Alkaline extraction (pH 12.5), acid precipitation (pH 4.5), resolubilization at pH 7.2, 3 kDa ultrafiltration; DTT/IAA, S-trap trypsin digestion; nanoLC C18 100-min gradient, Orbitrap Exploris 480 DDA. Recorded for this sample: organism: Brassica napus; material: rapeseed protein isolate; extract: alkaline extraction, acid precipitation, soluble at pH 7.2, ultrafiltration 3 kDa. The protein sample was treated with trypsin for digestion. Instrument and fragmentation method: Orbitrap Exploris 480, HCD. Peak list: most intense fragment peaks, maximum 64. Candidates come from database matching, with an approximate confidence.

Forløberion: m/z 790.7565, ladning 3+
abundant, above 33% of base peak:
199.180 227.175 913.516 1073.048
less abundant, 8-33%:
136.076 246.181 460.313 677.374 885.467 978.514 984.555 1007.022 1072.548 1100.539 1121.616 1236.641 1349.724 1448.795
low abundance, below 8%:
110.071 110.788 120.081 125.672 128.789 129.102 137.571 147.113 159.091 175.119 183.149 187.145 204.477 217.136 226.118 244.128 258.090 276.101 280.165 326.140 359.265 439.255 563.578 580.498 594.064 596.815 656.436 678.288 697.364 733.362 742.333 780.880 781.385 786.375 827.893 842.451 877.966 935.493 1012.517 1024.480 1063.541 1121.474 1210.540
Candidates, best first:
1. IIMGSVSSFVIDHAPC[+57.0215]PVTIVK, very high
Mass error: -0.4 ppm
Measured neutral mass: 2369.248 Da
Order not shown by the fragments: S5-V6, S7-F9, P15-C16, P17-V18
Fragment matches:
147.11	y1
246.18	y2
359.27	y3
460.31	y4
656.44	y6
913.52	y8
984.56	y9
1121.62	y10
1236.64	y11
1349.72	y12
1448.80	y13
885.47	y16^2+
978.51	y18^2+
1007.02	y19^2+
1072.55	y20^2+
227.18	b2
129.10	y1-18
1063.54	y20-18^2+
199.18	a2
226.12	internal GSV-18
244.13	internal GSV
258.09	internal PC[+57.0215]
276.10	internal MGS
110.07	H immonium
120.08	F immonium
1073.05	y20^2+ isotope